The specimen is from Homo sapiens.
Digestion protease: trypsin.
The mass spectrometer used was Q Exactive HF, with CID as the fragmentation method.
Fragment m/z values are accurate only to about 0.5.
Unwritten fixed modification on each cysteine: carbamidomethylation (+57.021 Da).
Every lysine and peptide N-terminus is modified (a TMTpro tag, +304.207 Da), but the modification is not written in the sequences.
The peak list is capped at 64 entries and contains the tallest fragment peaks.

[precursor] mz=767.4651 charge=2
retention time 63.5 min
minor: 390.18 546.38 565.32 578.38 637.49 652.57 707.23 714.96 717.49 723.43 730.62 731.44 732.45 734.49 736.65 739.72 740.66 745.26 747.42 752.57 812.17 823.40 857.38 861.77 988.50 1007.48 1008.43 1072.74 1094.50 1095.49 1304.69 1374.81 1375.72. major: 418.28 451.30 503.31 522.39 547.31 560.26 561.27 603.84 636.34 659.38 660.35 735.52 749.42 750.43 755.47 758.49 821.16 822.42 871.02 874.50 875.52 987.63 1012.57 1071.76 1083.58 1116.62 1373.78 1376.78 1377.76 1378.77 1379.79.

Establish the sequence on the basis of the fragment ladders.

The precursor at m/z 767.4651 with charge 2+ has a neutral mass of 1532.916 Da.

The y ladder begins at 19.018 (water plus a proton) and is read from the C-terminus:
y1 451.30: +432.28 = K(+304.21)
y2 522.39: +71.09 = A
y3 659.38: +136.99 = H
y5 874.50: +215.12 = tentatively N + T, or Q + S, order unknown
y6 987.63: +113.13 = L/I
y7 1116.62: +128.99 = E
Difference between MH+ and the last y ion: 417.30 = L/I with the terminal +304.21

From the N-terminus, the b series, with one proton (1.007) as its origin:
b1 418.28: +417.27 = L/I with the terminal +304.21
b2 547.31: +129.03 = E
b4 747.42: +200.11 = tentatively A + E, or L/I + S, or T + V, order unknown
b6 1012.57: +265.15 = tentatively H + Q, order unknown
b7 1083.58: +71.01 = A
MH+ less water exceeds the last b ion by 432.33, corresponding to K(+304.21)

Given the precursor mass, the b ion at 747.42 and the y ion at 874.50 break bonds that are 86.99 apart: S
Given the precursor mass, the b ion at 747.42 and the y ion at 659.38 break bonds that are 128.13 apart: Q

The peptide assignment is IEISQHAK, for which the calculated mass is 1532.917 Da. These steps cannot tell L from I.

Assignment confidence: very strong
Assignments:
* 659.38 = y3
* 758.49 = prec-H2O^2
* 547.31 = b2
* 874.50 = y5
* 1116.62 = y7
* 522.39 = y2
* 451.30 = y1
* 418.28 = b1
* 1083.58 = b7
* 987.63 = y6
* 1012.57 = b6
* 747.42 = b4
* 988.50 = y6 M+1